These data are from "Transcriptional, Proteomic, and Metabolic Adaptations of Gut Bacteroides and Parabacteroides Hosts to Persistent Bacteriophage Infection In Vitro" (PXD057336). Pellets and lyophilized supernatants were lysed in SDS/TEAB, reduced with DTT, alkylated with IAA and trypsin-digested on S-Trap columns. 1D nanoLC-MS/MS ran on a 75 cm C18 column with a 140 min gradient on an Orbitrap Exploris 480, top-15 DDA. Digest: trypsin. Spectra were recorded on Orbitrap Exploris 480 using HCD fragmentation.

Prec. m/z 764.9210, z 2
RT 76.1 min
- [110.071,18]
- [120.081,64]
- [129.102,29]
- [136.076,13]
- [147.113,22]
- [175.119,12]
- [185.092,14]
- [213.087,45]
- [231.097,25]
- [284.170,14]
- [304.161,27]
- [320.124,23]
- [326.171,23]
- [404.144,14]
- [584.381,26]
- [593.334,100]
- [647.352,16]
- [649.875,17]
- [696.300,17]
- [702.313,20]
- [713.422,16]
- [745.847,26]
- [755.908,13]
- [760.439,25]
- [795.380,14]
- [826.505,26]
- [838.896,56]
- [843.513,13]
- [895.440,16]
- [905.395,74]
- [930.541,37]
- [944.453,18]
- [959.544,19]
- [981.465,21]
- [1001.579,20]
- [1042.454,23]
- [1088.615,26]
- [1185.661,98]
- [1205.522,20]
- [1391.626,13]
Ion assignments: 110.07 (Imm-H); 129.10 (y1-H2O); 136.08 (Imm-Y); 147.11 (y1); 185.09 (internal PS); 213.09 (b2-H2O); 231.10 (b2); 284.17 (y2); 326.17 (b3-H2O); 593.33 (y11^2); 647.35 (y5); 649.88 (y12^2); 755.91 (p-H2O^2); 760.44 (y6); 930.54 (y8); 1001.58 (y9); 1088.62 (y10); 1185.66 (y11)
What it could be:
1) ETLPSAGIISYLHK	0.99
Calculated mass: 1527.8297 Da
Precursor mass error: -1.5 ppm
Likely also present: ADFGDLSVVSVYHPSGTSGDER (3+, m/z 765.69): 175.12 (y1); 304.16 (y2); 905.40 (y9); 1042.45 (y10); 1205.52 (y11); 1391.63 (y13)